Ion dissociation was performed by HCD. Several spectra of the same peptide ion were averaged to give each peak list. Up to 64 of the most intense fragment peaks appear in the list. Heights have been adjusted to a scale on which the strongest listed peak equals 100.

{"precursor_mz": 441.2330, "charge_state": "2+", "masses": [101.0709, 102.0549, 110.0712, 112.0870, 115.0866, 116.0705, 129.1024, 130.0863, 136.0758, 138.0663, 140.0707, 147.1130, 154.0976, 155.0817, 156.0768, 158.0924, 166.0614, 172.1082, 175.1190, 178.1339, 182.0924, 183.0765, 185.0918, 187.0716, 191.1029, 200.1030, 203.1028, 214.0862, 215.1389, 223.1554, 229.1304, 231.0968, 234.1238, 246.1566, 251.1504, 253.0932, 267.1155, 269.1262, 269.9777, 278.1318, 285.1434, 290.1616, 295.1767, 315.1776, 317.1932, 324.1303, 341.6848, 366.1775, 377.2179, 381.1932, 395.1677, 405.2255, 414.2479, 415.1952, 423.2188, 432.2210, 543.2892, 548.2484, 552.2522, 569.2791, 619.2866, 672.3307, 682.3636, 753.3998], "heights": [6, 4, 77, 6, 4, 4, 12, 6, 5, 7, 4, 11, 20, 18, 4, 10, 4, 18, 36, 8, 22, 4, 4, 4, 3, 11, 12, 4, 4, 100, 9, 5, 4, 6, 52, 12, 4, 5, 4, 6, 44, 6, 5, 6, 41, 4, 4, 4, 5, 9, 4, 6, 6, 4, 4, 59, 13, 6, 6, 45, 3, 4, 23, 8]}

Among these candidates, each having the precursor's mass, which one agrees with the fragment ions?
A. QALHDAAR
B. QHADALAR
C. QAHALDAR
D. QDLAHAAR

A: QALHDAAR.

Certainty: 99%
Peak labels:
101.0709,a1
110.0712,immonium H
112.0870,immonium R-NH3
158.0924,y1-NH3
172.1082,a2
175.1190,y1
182.0924,b2-H2O
183.0765,b2-NH3
187.0716,int(DA)
200.1030,b2
223.1554,int(LH-CO)
229.1304,y2-NH3
246.1566,y2
251.1504,int(LH)
253.0932,int(HD)
285.1434,y5^2
295.1767,b3-H2O
317.1932,y3
324.1303,int(HDA)
341.6848,y6^2
366.1775,int(LHD)
395.1677,int(HDAA)
415.1952,y4-NH3
432.2210,y4
548.2484,b5-NH3
552.2522,y5-NH3
569.2791,y5
619.2866,b6-NH3
682.3636,y6
753.3998,y7